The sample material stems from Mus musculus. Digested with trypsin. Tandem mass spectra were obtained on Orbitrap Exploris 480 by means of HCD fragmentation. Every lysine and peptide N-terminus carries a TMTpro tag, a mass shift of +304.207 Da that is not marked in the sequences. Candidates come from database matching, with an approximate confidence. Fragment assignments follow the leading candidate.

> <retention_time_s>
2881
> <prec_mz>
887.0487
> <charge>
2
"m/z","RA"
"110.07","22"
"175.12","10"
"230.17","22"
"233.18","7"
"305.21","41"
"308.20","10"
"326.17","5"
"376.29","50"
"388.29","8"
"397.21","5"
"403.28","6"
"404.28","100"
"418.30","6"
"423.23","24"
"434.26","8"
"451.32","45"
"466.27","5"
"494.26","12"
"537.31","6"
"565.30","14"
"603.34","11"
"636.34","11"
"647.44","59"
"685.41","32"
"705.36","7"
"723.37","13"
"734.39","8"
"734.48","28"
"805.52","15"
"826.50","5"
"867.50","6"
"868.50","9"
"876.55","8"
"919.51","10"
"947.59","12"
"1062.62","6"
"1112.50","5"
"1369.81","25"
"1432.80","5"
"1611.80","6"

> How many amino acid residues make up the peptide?
12 residues in total.

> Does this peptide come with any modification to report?
No, there is none to report.

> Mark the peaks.
305.21 -> whole tag, 308.20 -> internal PPI, 326.17 -> internal PID, 376.29 -> a1, 397.21 -> internal PIDA, 404.28 -> b1, 423.23 -> internal PPID, 451.32 -> y1, 494.26 -> internal PPIDA, 565.30 -> internal PPIDAA, 647.44 -> y3, 685.41 -> y11++, 734.48 -> y4, 805.52 -> y5, 826.50 -> b5, 876.55 -> y6, 947.59 -> y7, 1062.62 -> y8, 1369.81 -> y11

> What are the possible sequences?
- VPPIDAAASPVK (prob. 99%)

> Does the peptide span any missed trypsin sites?
None present.

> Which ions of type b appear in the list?
b1 and b5.